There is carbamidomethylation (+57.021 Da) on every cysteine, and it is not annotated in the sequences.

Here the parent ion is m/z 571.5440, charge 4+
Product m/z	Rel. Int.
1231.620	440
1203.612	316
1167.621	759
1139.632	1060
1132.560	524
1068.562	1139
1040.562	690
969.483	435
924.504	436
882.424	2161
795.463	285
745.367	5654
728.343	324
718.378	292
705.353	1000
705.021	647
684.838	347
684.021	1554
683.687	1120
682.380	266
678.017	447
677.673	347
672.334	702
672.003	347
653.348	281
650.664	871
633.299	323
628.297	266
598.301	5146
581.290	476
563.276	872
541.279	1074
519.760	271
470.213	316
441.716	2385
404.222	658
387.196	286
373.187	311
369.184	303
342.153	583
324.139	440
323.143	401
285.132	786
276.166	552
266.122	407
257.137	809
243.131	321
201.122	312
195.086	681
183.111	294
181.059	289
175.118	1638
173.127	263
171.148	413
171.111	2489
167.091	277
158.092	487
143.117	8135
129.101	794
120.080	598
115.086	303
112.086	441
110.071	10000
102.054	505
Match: AVVTM(ox)RELLESGVHFGHQTR [99%]
Modified residues: oxidation on M5
Calculated monoisotopic mass: 2282.1590 Da
Matched intensity: 77%
Cleavages seen: 11 of 19
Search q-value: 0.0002
Protein's organism: Streptomyces coelicolor
Precursor neutral mass: 2282.147 Da
Order not shown by the fragments: A1-V2, T4-E10, G12-V13
What each peak is: 110.07 -> imm H | 143.12 -> a2 | 745.37 -> y6 | 598.30 -> y5 | 171.11 -> b2 | 441.72 -> y7++ | 882.42 -> y7 | 175.12 -> y1 | 541.28 -> y4 | 705.35 -> y18+++ iso1 | 563.28 -> y10++ | 257.14 -> HF-CO internal | 285.13 -> HF internal | 672.33 -> y17+++ iso1 | 195.09 -> GH internal | 404.22 -> y3 | 705.02 -> y18+++ | 120.08 -> imm F | 342.15 -> HFG internal | 276.17 -> y2 | 102.05 -> imm E | 158.09 -> y1-NH3 | 112.09 -> imm R-NH3 | 266.12 -> HQ internal | 323.14 -> GHQ internal | 672.00 -> y17+++ | 728.34 -> y6-NH3 | 243.13 -> EL internal | 470.21 -> FGHQ internal | 201.12 -> VT internal | 373.19 -> y6++ | 183.11 -> VT-H2O internal | 387.20 -> y3-NH3 | 167.09 -> GH-CO internal | 519.76 -> y9++ | 173.13 -> VT-CO internal

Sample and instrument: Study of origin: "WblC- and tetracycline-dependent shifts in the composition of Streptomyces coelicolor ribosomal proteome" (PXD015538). Source organism: Streptomyces coelicolor A3(2). Experimental condition: strain: A3(2); material: 70S ribosome fraction; genotype: wild type; treatment: untreated. The peptides come from proteins digested with trypsin. How were the spectra acquired? On Q Exactive, using HCD.